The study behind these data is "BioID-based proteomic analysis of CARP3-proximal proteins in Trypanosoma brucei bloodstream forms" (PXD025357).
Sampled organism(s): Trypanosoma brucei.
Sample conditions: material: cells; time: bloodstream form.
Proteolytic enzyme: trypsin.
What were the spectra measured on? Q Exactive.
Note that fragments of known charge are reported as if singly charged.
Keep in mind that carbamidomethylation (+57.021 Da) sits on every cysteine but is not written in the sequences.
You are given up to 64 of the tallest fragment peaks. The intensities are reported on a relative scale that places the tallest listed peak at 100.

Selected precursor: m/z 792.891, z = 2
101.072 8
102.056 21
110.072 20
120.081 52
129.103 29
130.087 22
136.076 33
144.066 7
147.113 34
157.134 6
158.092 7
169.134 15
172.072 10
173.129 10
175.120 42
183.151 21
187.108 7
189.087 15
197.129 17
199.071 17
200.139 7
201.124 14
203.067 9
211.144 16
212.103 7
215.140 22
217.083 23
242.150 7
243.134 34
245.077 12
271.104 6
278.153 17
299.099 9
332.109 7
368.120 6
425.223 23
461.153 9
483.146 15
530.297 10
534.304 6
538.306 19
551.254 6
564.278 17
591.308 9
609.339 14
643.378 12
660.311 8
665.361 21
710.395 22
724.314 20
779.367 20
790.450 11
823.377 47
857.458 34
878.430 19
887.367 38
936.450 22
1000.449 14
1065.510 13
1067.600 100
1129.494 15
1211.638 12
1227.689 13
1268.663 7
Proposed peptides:
1. DSNGGSPLFTALFMK (confidence 99%)
PTMs: none | Calculated mass: 1583.7654 Da | Matched intensity: 37% | Species: Trypanosoma brucei | Precursor neutral mass: 1583.767 Da | Residues the ladder does not order: D1-S2, G5-S6, P7-L8
Fragment assignments: 120.081 -> imm. F, 129.103 -> y1-H2O, 130.087 -> y1-NH3, 147.113 -> y1, 203.067 -> b2, 278.153 -> y2, 299.099 -> b3-H2O, 425.223 -> y3, 530.297 -> int(PLFTA), 534.304 -> y9++, 538.306 -> y4, 609.339 -> y5, 643.378 -> int(PLFTAL), 710.395 -> y6, 857.458 -> y7, 1067.600 -> y9, 1211.638 -> y11, 1268.663 -> y12